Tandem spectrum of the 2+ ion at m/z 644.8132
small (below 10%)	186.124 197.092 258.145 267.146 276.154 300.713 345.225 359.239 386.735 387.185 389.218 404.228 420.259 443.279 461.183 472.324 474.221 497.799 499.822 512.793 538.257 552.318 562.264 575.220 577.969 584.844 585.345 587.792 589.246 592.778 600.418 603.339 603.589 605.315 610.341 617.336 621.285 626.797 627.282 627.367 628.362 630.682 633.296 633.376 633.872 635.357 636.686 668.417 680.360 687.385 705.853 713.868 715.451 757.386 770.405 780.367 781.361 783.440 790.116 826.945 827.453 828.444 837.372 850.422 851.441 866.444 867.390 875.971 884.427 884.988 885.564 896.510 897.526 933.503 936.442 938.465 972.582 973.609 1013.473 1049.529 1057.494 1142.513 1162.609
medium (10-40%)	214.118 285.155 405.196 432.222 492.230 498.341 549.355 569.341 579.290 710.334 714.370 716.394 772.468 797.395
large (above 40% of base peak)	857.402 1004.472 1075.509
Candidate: NVAFFAFSEEK
Assignment confidence: confident
PTMs: none; Molecular formula: C61H85N13O18; Calculated mass: 1287.6136 Da; Precursor mass error: -1.3 ppm; Observed mass: 1287.612 Da; Residues whose order the peaks leave open: A6-F7
Annotation: a2 at 186.124, b2-NH3 at 197.092, b2 at 214.118, y2-H2O at 258.145, b3-H2O at 267.146, y2 at 276.154, b3 at 285.155, y3-H2O at 387.185, a4 at 404.228, y3 at 405.196, b4 at 432.222, y4-H2O at 474.221, y4 at 492.230, y9^2+ at 538.257, b5-NH3 at 562.264, b5 at 579.290, y10^2+ at 587.792, y5-H2O at 621.285, b6-NH3 at 633.296, y6 at 710.334, b7-NH3 at 780.367, b7 at 797.395, y7 at 857.402, b8 at 884.427, y8 at 1004.472, b9 at 1013.473, y9-H2O at 1057.494, y9 at 1075.509, b10 at 1142.513

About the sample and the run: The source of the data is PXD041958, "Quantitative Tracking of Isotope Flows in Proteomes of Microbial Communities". Experimental condition: organism: acid mine drainage microbial community; material: biofilm; time: time point 0; setting: laboratory bioreactor, 40 °C, aerobic. For digestion, trypsin was used. MS instrument: LTQ Orbitrap Velos | fragmentation: CID.